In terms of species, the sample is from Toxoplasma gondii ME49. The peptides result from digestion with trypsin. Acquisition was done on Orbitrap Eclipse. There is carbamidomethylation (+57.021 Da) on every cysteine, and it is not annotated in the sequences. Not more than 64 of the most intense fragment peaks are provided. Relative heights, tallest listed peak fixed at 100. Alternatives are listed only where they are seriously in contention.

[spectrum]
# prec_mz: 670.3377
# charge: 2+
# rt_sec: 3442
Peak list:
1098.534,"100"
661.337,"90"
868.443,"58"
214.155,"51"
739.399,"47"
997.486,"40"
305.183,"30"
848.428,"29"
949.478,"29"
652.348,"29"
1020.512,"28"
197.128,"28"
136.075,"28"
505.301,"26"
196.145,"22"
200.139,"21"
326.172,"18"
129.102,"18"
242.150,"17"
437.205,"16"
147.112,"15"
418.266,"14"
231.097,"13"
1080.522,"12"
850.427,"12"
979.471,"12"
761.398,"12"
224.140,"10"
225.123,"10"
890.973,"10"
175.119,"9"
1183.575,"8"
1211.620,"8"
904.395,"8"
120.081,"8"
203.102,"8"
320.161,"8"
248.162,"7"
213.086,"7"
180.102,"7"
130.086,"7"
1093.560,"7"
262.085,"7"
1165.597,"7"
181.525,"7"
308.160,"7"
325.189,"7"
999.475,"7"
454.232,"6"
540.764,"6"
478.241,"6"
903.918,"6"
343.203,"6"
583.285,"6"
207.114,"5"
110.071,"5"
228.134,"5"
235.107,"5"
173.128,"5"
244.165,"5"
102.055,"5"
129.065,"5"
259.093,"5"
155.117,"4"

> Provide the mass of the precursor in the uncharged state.
1338.661 Da; that is (m/z − 1.00728) times 2.

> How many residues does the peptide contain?
Its length is 12 residues.

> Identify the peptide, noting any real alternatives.
QLTEESFSLGTK
Reliability: 90%

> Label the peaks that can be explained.
102.055  immonium E
120.081  immonium F
129.102  y1-18
130.086  y1-17
147.112  y1
203.102  internal TE-28
207.114  internal SF-28
213.086  internal TE-18
214.155  a2
224.140  b2-18
225.123  b2-17
231.097  internal TE
235.107  internal SF
242.150  b2
248.162  y2
259.093  internal EE
305.183  y3
325.189  b3-18
326.172  b3-17
343.203  b3
418.266  y4
454.232  b4-18
505.301  y5
540.764  y10-18(2+)
661.337  precursor-18(2+)
739.399  y7
850.427  y8-18
868.443  y8
979.471  y9-18
997.486  y9
1080.522  y10-18
1098.534  y10
1211.620  y11

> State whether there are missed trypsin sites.
It has none.

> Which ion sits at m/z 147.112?
The peak at m/z 147.112 is assigned to y1, which represents the last residue (K), charge 1+.